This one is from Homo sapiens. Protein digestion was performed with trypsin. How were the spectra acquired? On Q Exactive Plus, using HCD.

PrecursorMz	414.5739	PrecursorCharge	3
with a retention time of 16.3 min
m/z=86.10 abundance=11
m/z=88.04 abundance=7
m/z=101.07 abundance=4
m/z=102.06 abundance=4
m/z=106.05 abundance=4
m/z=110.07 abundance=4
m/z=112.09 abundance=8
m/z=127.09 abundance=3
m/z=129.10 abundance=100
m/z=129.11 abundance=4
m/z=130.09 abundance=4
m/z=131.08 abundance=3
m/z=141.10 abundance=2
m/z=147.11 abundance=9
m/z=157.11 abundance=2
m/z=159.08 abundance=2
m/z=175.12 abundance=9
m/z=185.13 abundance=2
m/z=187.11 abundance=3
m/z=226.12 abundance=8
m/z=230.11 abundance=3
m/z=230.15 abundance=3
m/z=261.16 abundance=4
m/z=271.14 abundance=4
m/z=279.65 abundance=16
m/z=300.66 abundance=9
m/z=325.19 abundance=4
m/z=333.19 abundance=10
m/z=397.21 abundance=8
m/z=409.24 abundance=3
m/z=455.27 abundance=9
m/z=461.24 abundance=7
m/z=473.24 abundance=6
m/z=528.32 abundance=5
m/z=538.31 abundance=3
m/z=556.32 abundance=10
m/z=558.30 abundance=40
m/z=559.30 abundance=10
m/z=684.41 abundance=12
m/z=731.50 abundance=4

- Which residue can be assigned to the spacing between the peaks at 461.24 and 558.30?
  Observed difference: 97.06. Matching residue: proline (P). Residue mass: 97.05.

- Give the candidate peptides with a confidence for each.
    RVQATKPQASR (very strong)

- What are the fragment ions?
  175.12,y1
333.19,y3
461.24,y4
558.30,y5
279.65,y5(2+)
455.27,b4
556.32,b5
684.41,b6
157.11,y1-H2O
271.14,y5-NH3(2+)
538.31,b5-H2O
129.11,a1
528.32,a5
101.07,Imm-Q
112.09,Imm-R-NH3

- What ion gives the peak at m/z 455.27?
  The ion b4 accounts for m/z 455.27: the first 4 residues (RVQA), charge 1+.

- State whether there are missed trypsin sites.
  The enzyme failed to cut after R1, giving a count of 1.

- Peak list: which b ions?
  b4, b5 and b6.

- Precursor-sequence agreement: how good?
  Theoretical m/z = 414.5739, thus error = -0.1 ppm.